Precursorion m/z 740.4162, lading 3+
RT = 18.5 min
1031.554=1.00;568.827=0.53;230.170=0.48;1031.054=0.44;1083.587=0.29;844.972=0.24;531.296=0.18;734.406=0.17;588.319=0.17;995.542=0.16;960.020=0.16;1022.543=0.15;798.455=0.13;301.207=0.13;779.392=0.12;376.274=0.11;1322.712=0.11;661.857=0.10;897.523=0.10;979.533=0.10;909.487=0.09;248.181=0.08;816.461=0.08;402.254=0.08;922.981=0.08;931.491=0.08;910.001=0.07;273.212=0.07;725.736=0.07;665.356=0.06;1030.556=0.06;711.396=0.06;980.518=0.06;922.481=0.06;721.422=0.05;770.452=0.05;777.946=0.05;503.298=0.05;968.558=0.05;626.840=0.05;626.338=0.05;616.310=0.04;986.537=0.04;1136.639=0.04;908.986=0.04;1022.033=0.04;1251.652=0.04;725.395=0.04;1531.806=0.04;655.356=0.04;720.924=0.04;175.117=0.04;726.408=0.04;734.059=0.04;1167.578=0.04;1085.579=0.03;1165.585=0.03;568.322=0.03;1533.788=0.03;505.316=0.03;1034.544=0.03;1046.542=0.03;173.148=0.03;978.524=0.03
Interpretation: (tmt)-ATEGPIVADK(tmt)NC(cam)EK(tmt) - almost certain, 99%
Modified residues: a TMT 6/10/11-plex tag on the N-terminus, a TMT 6/10/11-plex tag on K10, carbamidomethylation on C12 and a TMT 6/10/11-plex tag on K14; Precursor mass error: +1.4 ppm; Backbone bonds with an ion: 12 of 13; Residues the ladder does not order: P5-I6
Annotation: 230.170 is whole tag | 273.212 is a1 | 301.207 is b1 | 376.274 is y1 | 402.254 is b2 | 503.298 is a3 | 505.316 is y2 | 531.296 is b3 | 568.827 is y5(2+) | 588.319 is b4 | 626.338 is y6(2+) | 626.840 is y6(2+) 13C | 661.857 is y7(2+) | 711.396 is y8(2+) | 720.924 is b10(2+) | 721.422 is b10(2+) 13C | 734.406 is precursor-H2O(3+) | 777.946 is b11(2+) | 779.392 is y4 | 798.455 is b6 | 816.461 is y10(2+) | 844.972 is y11(2+) | 897.523 is b7 | 909.487 is y12(2+) | 922.481 is b13(2+) | 922.981 is b13(2+) 13C | 960.020 is y13(2+) | 968.558 is b8 | 1083.587 is b9 | 1136.639 is y5 | 1322.712 is y7

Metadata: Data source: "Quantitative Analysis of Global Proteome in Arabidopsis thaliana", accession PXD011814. The sample is from Arabidopsis thaliana. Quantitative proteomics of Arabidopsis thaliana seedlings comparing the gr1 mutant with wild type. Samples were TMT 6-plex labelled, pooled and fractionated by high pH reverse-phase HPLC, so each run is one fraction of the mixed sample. Sample conditions: material: seedling. The proteins underwent trypsin digestion. Which instrument and fragmentation? Q Exactive and HCD.